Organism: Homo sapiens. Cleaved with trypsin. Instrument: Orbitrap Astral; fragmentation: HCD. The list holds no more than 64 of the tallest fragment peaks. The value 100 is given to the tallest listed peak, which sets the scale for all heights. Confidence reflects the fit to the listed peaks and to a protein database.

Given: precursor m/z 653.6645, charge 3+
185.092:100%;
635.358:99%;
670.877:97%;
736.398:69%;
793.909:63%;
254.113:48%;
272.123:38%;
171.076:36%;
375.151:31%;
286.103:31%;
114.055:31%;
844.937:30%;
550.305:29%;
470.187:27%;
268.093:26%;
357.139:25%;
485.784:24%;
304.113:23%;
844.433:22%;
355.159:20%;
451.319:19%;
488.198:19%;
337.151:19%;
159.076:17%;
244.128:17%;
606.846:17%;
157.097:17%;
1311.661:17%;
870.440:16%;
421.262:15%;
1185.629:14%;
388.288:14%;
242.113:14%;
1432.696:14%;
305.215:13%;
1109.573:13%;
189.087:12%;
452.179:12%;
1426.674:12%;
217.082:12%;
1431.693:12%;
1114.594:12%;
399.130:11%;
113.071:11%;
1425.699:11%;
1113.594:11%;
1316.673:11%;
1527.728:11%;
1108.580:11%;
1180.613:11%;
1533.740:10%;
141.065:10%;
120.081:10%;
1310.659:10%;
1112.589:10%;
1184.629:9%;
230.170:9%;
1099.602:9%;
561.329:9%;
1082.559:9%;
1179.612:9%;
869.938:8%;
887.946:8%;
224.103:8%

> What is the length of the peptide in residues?
15 residues long.

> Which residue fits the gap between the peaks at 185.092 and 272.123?
The observed gap, 87.031, agrees with the residue mass of serine (S), 87.032.

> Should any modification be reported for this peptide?
Yes, as follows: acetylation on the N-terminus and a TMTpro tag on K15.

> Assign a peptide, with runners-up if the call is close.
[+42.0106]-AASTDMAGLEESFRK[+304.2071]
Confidence in the match: almost certain, 99%
Other candidates: none

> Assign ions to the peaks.
  185.092 b2
  635.358 y8++
  670.877 y9++
  736.398 y10++
  793.909 y11++
  254.113 b3-H2O
  272.123 b3
  171.076 ST-H2O internal
  375.151 ASTD internal
  286.103 STD-H2O internal
  114.055 b1
  844.937 y12++ isotope
  550.305 y6++
  470.187 b5-H2O
  485.784 y5++
  304.113 STD internal
  844.433 y12++
  355.159 b4-H2O
  451.319 y1
  488.198 b5
  159.076 AS internal
  244.128 a3
  606.846 y7++
  157.097 a2
  421.262 y4++
  305.215 whole tag
  189.087 ST internal
  217.082 TD internal
  141.065 AS-H2O internal
  120.081 immonium F
  1099.602 y6
  887.946 y13++

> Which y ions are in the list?
y1, y4, y5, y6, y7, y8, y9, y10, y11, y12 and y13.

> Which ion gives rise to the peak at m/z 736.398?
m/z 736.398, ion y10++, the last 10 residues (MAGLEESFRK), charge 2+.